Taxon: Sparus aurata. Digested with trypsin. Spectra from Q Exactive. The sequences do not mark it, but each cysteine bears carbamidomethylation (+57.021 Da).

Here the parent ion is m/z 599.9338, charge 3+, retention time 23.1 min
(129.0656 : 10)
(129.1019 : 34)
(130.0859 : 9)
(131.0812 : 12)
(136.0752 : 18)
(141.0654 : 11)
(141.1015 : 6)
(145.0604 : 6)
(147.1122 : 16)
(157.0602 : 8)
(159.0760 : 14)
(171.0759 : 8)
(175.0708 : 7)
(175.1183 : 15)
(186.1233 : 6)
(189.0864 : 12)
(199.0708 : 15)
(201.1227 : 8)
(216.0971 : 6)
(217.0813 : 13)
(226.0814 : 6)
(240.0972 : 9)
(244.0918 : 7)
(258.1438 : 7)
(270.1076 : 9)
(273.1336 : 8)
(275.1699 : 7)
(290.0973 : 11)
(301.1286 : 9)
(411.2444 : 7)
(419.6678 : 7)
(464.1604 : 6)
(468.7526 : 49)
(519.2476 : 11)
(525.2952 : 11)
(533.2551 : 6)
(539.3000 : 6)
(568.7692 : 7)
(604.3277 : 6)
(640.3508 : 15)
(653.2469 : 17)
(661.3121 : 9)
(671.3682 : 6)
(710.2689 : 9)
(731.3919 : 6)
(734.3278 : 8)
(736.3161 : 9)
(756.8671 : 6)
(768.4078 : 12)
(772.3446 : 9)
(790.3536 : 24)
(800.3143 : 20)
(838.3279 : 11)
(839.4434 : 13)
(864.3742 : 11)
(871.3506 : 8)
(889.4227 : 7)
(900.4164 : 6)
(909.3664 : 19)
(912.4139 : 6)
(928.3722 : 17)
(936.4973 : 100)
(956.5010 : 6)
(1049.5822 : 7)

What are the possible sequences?
NEEHAEQAVEQEEQK
ID confidence: 0.99

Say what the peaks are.
y1 +K: 147.11
y2 +Q: 275.17
y4 +EE: 533.26
y5 +Q: 661.31
y6 +E: 790.35
y7 +V: 889.42
b2 +NE: 244.09
b6: 710.27
b7 +Q: 838.33
b7++: 419.67
b8 +A: 909.37
y1-H2O: 129.10
y1-NH3: 130.09
y2-NH3: 258.14
y6-H2O: 772.34
b2-H2O: 226.08
a2: 216.10
Looks chimeric with: ASESSSSDLPAQTQHVR (3+), giving b2 159.08, y1 175.12, y3 411.24, y4 539.30, y5 640.35, y6 768.41, y7 839.44, y8 936.50, y9 1049.58